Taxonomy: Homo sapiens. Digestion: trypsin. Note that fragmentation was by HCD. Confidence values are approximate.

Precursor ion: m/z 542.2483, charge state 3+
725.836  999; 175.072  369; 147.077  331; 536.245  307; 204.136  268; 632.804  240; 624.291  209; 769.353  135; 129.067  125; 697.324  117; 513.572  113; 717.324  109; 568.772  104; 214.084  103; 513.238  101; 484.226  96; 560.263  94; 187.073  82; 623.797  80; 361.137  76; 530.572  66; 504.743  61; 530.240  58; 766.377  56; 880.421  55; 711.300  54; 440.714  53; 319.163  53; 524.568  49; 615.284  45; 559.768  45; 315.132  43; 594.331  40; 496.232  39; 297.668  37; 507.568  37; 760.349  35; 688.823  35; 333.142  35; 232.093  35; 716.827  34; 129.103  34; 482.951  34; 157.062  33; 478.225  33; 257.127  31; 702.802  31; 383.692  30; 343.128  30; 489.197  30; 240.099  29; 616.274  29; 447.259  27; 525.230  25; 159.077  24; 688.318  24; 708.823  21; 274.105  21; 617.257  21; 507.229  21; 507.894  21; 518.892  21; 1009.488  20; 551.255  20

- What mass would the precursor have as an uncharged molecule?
  Taking the proton mass 1.00728 off the m/z and then multiplying by 3 gives 1623.723 Da.

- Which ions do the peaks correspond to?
  204.136 is y2, 319.163 is y3, 447.259 is y4, 594.331 is y5, 297.668 is y5++, 766.377 is y7, 383.692 is y7++, 880.421 is y8, 440.714 is y8++, 504.743 is y9++, 568.772 is y10++, 632.804 is y11++, 697.324 is y12++, 725.836 is y13++, 484.226 is y13+++, 769.353 is y14++, 513.238 is y14+++, 175.072 is b2, 232.093 is b3, 361.137 is b4, 489.197 is b5, 617.257 is b6, 711.300 is b13++, 129.103 is y1-H2O, 496.232 is y9-NH3++, 559.768 is y10-H2O++, 560.263 is y10-NH3++, 623.797 is y11-H2O++, 624.291 is y11-NH3++, 688.318 is y12-H2O++, 716.827 is y13-H2O++, 717.324 is y13-NH3++, 760.349 is y14-H2O++, 157.062 is b2-H2O, 214.084 is b3-H2O, 343.128 is b4-H2O, 147.077 is a2, 333.142 is a4, 536.245 is precursor-H2O+++, 159.077 is internal GE-CO, 187.073 is internal GE, 257.127 is internal QQ, 274.105 is internal SGE, 315.132 is internal GEQ, 513.572 is y14+++ iso1, 688.823 is y12-H2O++ iso1

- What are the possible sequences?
  SSGEQQQNGDFKDGK - 0.99